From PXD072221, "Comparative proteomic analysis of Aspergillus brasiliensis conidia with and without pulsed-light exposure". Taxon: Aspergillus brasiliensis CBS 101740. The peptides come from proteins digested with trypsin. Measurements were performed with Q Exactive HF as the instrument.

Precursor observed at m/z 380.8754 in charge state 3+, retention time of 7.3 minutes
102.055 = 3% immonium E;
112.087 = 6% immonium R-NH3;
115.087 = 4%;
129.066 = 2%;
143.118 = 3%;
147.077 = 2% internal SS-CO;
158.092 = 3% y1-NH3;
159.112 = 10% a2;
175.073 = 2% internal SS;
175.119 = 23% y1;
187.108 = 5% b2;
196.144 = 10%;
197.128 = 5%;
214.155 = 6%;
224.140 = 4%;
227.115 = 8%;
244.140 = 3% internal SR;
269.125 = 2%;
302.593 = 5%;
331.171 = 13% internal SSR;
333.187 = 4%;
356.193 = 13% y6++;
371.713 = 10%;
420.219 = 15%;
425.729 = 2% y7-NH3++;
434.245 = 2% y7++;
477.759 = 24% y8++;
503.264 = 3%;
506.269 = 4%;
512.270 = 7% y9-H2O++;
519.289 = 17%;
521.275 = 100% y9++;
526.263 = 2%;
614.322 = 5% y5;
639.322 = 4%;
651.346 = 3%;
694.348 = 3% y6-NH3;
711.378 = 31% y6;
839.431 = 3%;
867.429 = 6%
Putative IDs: {"VSSRPPNVER": 0.99}
Mods: none | Elemental formula: C47H81N17O16 | Error: -0.3 ppm | Share of listed intensity explained: 69% | Cleavages seen: 6 of 9 | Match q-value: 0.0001 | Source protein: Nephrocystin 3-like N-terminal domain-containing protein (ASPBRDRAFT_162737, A0A1L9U5M6) | Organism: Aspergillus brasiliensis | Order not shown by the fragments: P6-E9